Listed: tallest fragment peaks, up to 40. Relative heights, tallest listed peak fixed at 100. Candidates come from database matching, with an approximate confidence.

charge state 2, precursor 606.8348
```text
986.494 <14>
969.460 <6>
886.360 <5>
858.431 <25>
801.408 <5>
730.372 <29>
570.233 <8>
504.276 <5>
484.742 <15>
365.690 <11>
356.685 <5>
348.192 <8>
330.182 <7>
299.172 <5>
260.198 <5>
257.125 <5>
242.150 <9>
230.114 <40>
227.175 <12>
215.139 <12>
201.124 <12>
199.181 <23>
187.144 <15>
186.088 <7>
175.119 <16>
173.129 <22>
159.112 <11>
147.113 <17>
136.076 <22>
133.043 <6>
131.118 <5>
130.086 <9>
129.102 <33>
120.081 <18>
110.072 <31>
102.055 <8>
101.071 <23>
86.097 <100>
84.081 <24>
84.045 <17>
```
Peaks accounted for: 175.119 y1 +R; 504.276 y4 +TLD; 730.372 y6 +PE; 365.690 y6²⁺; 801.408 y7 +A; 858.431 y8 +G; 986.494 y9 +Q; 227.175 b2 +IL; 356.685 y6-H2O²⁺; 969.460 y9-NH3; 484.742 y9-H2O²⁺; 199.181 a2; 186.088 int QG; 187.144 int TL-CO; 215.139 int TL; 242.150 int LQ; 257.125 int QGA; 299.172 int LQG; 84.045 immonium E-H2O; 86.097 immonium L/I; 101.071 immonium Q; 102.055 immonium E
Interpretation: ILQGAPETLDR (0.99)
PTMs: none | Monoisotopic mass: 1211.6510 Da | Precursor error: +3.3 ppm | Matched intensity: 56% | Bond coverage: 6 of 10 | Protein's organism: Mus musculus | Precursor neutral mass: 1211.655 Da

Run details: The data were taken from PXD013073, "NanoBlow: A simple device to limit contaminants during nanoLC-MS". The sample material stems from Mus musculus. The study tests a simple gas-curtain device (NanoBlow) that keeps contaminant ions out of the mass spectrometer inlet during nanoLC-MS. A mouse brain tryptic digest was injected repeatedly at two peptide loads to follow contaminant build-up and peptide identifications over many injections. Recorded for this sample: material: brain tryptic digest; dose: 100 ng peptide injected. The protein sample was treated with trypsin for digestion. Spectra were recorded on Q Exactive using HCD fragmentation.